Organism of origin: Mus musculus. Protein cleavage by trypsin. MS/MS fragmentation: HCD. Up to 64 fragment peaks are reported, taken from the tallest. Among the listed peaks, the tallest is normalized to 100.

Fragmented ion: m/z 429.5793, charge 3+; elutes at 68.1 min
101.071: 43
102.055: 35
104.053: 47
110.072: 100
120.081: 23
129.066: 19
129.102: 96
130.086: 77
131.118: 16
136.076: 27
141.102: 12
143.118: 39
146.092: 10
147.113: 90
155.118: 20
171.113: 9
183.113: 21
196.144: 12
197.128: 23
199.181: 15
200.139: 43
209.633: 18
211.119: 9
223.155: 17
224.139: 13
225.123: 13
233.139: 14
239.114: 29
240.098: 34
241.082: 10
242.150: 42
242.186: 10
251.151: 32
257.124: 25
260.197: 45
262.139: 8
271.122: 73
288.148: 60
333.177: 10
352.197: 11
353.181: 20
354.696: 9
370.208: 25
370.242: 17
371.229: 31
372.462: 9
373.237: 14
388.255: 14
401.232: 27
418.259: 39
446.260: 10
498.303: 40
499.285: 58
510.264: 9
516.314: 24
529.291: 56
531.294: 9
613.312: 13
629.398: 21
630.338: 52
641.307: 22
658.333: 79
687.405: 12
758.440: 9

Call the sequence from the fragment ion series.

The neutral mass is 1285.716 Da for the 3+ precursor at m/z 429.5793.

For the y series, read from the C-terminus and start from water plus a proton (19.018):
y1 147.113: +128.095 = K
y2 260.197: +113.084 = L/I
y3 388.255: +128.058 = Q
y4 516.314: +128.059 = Q
y5 629.398: +113.084 = L/I
y6 758.440: +129.042 = E
From the last y ion up to MH+: 528.28 = a gap (residues unknown)

b series, N-terminal end first, starting from the mass of a proton (1.007):
b2 288.148: +287.141 = a gap (could be M + R, or T + W, in either order)
b3 401.232: +113.084 = L/I
b4 529.291: +128.059 = Q
b5 658.333: +129.042 = E

Combined: [gap 287.141]LQELQQLK. These steps give only the mass of each gap. L stands for leucine or isoleucine, which have the same mass.

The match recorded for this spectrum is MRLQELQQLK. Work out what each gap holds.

MR weighs 287.142, for the gap of 287.141.
Total: 1285.718 Da calculated, 1285.716 Da from the precursor.

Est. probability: 0.99
Peak assignments: 129.102 (y1-H2O) | 147.113 (y1) | 658.333 (b5) | 130.086 (y1-NH3) | 271.122 (b2-NH3) | 288.148 (b2) | 499.285 (y4-NH3) | 529.291 (b4) | 630.338 (a5) | 104.053 (imm(M)) | 260.197 (y2) | 101.071 (imm(Q)) | 498.303 (y4-H2O) | 102.055 (imm(E)) | 371.229 (y3-NH3) | 401.232 (b3) | 370.208 (internal-LQQ) | 516.314 (y4) | 641.307 (b5-NH3) | 629.398 (y5) | 370.242 (y3-H2O) | 388.255 (y3) | 373.237 (a3) | 242.186 (y2-H2O) | 758.440 (y6)